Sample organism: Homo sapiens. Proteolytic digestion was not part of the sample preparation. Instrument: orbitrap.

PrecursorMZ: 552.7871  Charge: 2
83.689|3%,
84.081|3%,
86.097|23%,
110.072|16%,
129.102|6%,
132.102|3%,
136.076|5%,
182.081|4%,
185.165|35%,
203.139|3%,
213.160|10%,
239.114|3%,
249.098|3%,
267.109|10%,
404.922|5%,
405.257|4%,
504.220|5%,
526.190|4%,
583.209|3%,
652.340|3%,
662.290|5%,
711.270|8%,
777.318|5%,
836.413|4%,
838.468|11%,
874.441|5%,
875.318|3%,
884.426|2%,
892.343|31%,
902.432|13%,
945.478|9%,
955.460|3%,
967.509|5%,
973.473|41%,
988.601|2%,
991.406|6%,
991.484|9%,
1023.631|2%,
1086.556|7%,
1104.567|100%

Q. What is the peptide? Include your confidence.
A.
1. HEKEKSYAL	99%

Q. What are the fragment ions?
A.
132.102 → y1
203.139 → y2
838.468 → y7
967.509 → y8
267.109 → b2
652.340 → b5
902.432 → b7
973.473 → b8
249.098 → b2-H2O
884.426 → b7-H2O
955.460 → b8-H2O
239.114 → a2
874.441 → a7
945.478 → a8
1104.567 → prec
84.081 → Imm-K-NH3
86.097 → Imm-L/I
110.072 → Imm-H
136.076 → Imm-Y

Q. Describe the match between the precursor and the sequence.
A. We calculate m/z 552.7878, so the error is -1.3 ppm.

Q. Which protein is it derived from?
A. Zinc finger and SCAN domain-containing protein 18 (ZSCAN18, Q8TBC5), residues 463 to 471.

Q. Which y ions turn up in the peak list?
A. y1, y2, y7 and y8.